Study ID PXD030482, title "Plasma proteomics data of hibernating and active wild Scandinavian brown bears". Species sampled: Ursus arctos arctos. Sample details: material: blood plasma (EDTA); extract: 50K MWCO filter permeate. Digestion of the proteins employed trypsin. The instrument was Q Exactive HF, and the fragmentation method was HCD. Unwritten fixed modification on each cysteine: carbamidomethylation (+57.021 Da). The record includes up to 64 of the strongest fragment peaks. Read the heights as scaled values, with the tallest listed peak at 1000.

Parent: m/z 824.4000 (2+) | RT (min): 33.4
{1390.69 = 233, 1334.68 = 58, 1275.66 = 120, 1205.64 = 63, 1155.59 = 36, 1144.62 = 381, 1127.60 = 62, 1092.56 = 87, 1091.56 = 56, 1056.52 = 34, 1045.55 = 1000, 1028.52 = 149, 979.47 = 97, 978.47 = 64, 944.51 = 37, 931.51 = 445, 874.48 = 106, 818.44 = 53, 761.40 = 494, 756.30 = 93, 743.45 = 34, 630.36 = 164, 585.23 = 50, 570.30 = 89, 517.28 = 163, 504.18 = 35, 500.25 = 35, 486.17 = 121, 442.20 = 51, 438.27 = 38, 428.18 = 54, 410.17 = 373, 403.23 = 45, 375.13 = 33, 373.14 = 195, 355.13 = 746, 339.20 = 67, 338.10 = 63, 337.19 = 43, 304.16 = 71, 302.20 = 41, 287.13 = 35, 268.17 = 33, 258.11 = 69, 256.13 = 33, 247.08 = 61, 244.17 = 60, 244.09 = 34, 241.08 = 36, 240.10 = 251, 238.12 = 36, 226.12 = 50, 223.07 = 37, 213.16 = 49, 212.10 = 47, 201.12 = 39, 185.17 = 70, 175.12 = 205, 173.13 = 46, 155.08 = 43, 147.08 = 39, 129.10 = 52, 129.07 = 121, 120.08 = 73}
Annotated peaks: 175.12: y1 | 304.16: y2 | 403.23: y3 | 517.28: y4 | 630.36: y5 | 761.40: y6 | 874.48: y7 | 931.51: y8 | 1045.55: y9 | 1144.62: y10 | 1275.66: y11 | 1390.69: y12 | 258.11: b2 | 373.14: b3 | 504.18: b4 | 287.13: y2-NH3 | 500.25: y4-NH3 | 1028.52: y9-NH3 | 1127.60: y10-NH3 | 240.10: b2-H2O | 241.08: b2-NH3 | 355.13: b3-H2O | 486.17: b4-H2O | 585.23: b5-H2O | 756.30: b7-H2O | 244.09: int(QD) | 247.08: int(DM) | 375.13: int(QDM)
Sequences that fit:
#1 EQDMVNGIMLNVER: 0.99
Mods: none | Formula: C67H114N20O24S2 | Monoisotopic mass: 1646.7756 Da | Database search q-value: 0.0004 | Observed mass: 1646.785 Da | Stretches of unproven order: E1-Q2